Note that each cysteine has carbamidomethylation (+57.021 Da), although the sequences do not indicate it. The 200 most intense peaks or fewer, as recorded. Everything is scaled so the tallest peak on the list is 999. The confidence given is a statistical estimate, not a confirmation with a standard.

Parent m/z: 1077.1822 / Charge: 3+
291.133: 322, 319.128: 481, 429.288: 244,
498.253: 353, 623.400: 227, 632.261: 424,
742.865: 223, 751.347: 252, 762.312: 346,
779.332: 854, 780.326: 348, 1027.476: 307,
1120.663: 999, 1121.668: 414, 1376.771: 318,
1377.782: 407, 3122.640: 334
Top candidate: (+26)-EYANQFMWEYSTNYGQAPLSLLVSYTK
P(correct): 0.40
Alternative assignments: something unlisted (confidence 0.60)
Marked peaks:
mz,ion
291.133,a_2
319.128,b_2
498.253,y_4
632.261,b_5
762.312,b_6-NH3
779.332,b_6
1120.663,y_10
1121.668,y_10 M+1
1376.771,y_13
1377.782,y_13 M+1

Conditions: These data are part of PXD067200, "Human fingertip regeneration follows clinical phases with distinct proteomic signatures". Species sampled: Homo sapiens. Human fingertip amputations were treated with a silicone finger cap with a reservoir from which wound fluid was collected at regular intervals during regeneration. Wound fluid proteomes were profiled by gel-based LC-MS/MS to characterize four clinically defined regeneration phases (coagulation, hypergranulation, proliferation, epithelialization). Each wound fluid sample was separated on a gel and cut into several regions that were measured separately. Sample conditions: material: wound fluid; clinical group: fingertip amputation wound; treatment: silicone finger cap. Protein digestion was performed with trypsin. Acquisition was done on Q Exactive HF.